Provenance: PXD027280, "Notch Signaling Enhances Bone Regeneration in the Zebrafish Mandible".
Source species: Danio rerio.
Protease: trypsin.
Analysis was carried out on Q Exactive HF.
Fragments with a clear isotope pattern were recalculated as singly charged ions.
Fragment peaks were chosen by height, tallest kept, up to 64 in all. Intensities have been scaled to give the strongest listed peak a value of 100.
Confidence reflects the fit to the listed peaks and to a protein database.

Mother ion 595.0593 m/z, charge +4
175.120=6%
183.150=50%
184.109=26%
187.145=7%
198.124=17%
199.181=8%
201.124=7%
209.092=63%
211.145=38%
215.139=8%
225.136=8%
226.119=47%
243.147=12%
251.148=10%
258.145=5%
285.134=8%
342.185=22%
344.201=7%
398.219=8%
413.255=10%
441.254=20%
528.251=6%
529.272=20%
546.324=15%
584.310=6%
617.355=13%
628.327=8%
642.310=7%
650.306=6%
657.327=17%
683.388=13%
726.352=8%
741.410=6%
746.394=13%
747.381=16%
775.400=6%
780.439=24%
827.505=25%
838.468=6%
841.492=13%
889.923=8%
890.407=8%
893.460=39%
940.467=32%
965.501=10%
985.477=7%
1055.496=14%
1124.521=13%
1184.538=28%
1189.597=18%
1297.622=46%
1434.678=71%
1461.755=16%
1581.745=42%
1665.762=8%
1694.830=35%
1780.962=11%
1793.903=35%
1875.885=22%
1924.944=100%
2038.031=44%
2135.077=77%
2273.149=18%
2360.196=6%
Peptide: NKPLMVIFHLEDC[+57.0215]PHSQALK, probability 99%
Modifications: carbamidomethylation on C13; Theoretical neutral mass: 2376.2082 Da; Explained intensity: 62%; Organism: Danio rerio; Precursor neutral mass: 2376.208 Da; Residues whose order the peaks leave open: N1-K2, S16-K20
Explained peaks: 546.324 is y5, 780.439 is y7, 940.467 is y8, 1055.496 is y9, 528.251 is y9 2+, 1184.538 is y10, 1297.622 is y11, 1434.678 is y12, 1581.745 is y13, 1793.903 is y15, 1924.944 is y16, 642.310 is y16 3+, 2038.031 is y17, 2135.077 is y18, 243.147 is b2, 683.388 is b6, 1694.830 is b14, 225.136 is b2-H2O, 226.119 is b2-NH3, 183.150 is internal PL-CO, 211.145 is internal PL, 251.148 is internal HL, 285.134 is internal FH, 342.185 is internal PLM, 344.201 is internal LMV, 398.219 is internal IFH, 441.254 is internal PLMV